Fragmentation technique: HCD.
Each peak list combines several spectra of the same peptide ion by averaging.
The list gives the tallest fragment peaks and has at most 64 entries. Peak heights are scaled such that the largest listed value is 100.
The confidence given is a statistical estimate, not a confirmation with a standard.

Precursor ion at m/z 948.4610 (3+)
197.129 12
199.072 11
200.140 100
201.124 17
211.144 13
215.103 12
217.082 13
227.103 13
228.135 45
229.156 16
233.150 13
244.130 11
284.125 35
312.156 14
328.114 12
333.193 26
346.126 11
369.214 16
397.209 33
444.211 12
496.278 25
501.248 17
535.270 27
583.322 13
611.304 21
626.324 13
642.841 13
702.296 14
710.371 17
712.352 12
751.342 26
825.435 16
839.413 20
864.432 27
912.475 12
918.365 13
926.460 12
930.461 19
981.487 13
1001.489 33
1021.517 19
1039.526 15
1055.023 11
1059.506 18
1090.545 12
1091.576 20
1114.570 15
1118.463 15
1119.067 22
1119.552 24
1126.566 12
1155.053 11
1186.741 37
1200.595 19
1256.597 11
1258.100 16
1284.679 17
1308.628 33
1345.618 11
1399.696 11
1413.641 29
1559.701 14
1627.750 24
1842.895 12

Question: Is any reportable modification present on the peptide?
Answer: Yes, specifically a sodium ion in place of a proton on D10.

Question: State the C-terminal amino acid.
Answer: Lysine (K)

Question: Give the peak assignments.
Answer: 333.193: y2; 535.270: y4; 751.342: y6; 864.432: y7; 1001.489: y8; 501.248: y8^2; 1114.570: y9; 1284.679: y11; 642.841: y11^2; 1399.696: y12; 1055.023: y19^2; 1090.545: y20^2; 1119.067: y21^2; 1200.595: y22^2; 1258.100: y23^2; 1308.628: y24^2; 228.135: b2; 444.211: b4; 1118.463: b10; 1345.618: b13; 1559.701: b15; 1842.895: b18; 1155.053: b22^2; 312.156: b3-17; 200.140: a2; 199.072: int TD-18; 215.103: int VD; 217.082: int TD; 1119.552: y21^2+i

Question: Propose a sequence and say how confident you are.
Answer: NLTDYGAFVDLGGVDGLLHITDMAWK plus a sodium ion in place of a proton (+21.982 Da), site not determined, almost certain, 99%

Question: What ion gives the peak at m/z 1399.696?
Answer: The peak at m/z 1399.696 is assigned to y12, which represents the last 12 residues (DGLLHITDMAWK), charge 1+.

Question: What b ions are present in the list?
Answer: b2, b4, b10, b13, b15, b18 and b22.